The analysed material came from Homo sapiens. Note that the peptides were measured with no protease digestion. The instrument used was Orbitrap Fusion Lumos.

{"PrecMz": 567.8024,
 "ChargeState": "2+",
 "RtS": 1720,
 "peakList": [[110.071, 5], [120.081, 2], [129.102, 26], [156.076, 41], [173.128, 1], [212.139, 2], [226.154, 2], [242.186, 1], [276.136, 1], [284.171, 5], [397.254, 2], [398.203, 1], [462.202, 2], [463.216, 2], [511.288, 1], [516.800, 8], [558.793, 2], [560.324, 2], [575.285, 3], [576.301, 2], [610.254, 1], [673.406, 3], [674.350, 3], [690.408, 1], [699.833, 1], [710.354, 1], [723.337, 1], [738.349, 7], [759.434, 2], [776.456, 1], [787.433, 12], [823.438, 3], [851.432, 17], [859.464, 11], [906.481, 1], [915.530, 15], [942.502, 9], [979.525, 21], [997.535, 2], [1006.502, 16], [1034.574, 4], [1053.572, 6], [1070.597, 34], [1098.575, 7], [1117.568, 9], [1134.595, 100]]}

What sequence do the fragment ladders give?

With m/z 567.8024 and charge 2+, the precursor has a neutral mass of 1133.590 Da.

y series | from C-terminus | start H2O + H+ (19.018):
y1 156.076: +137.058 = H
y2 284.171: +128.095 = K
y3 397.254: +113.083 = L/I
y4 560.324: +163.070 = Y
y5 673.406: +113.082 = L/I
y7 859.464: +186.058 = possibly A + D, or E + G (order not shown)
y8 1006.502: +147.038 = M(+15.99)
What remains between the final y ion and the whole peptide (MH+)? 128.10 = K

The b-ion series, read from the N-terminus, with a start of 1.007 (one proton):
b2 276.136: +275.129 = possibly F + Q, or K + M(+15.99) (order not shown)
b ion 462.202: +186.066 = possibly W, or A + D, or E + G (order not shown)
b ion 575.285: +113.083 = L/I
b ion 738.349: +163.064 = Y
b ion 851.432: +113.083 = L/I
b ion 979.525: +128.093 = K
How far from the last b ion to MH+ minus water? 137.06 = H

So far the sequence reads KM(ox)[186.066 Da]LYLKH, with masses in place of the unread parts. L stands for leucine or isoleucine, which have the same mass.

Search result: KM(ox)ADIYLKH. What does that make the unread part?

AD accounts for the 186.066 gap (calc. 186.064).
The peptide's calculated mass is 1133.590 Da.

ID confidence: 99%
Peak labels:
  110.071 imm(H)
  156.076 y1+
  212.139 b2-CH4SO+
  276.136 b2+
  284.171 y2+
  397.254 y3+
  398.203 b4-CH4SO+
  462.202 b4+
  463.216 ADIY internal
  511.288 b5-CH4SO+
  558.793 p-H2O++
  560.324 y4+
  575.285 b5+
  673.406 y5+
  674.350 b6-CH4SO+
  710.354 a6+
  738.349 b6+
  787.433 b7-CH4SO+
  823.438 a7+
  851.432 b7+
  859.464 y7+
  915.530 b8-CH4SO+
  942.502 y8-CH4SO+
  979.525 b8+
  1006.502 y8+
  1134.595 p+